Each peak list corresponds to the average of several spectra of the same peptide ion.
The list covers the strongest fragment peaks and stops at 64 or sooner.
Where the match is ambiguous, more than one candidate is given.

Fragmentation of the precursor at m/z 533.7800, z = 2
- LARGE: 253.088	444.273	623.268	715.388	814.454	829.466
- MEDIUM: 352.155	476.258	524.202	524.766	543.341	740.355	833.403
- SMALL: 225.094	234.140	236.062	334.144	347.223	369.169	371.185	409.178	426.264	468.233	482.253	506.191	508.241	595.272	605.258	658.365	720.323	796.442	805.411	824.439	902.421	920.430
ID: DHVGDVPLSK
Conf.: high, 99%
Matched intensity: 85%
Peaks accounted for: y7 = 715.388, b6 = 623.268, y8 = 814.454, y4 = 444.273, b2 = 253.088, b5 = 524.202, b3 = 352.155, b8 = 833.403, y5 = 543.341, precursor-H2O^2+ = 524.766, y9^2+ = 476.258, a6 = 595.272, y2 = 234.140, b6-H2O = 605.258, b7 = 720.323, b5-H2O = 506.191, a2 = 225.094, y6 = 658.365, a8 = 805.411, internal-VGDV = 371.185, y3 = 347.223, y4-H2O = 426.264, internal-GDVP = 369.169, b9-H2O = 902.421, y8-H2O = 796.442, b9 = 920.430, b3-H2O = 334.144, b4 = 409.178

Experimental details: Sampled organism(s): Zea mays. Fragmentation = CID.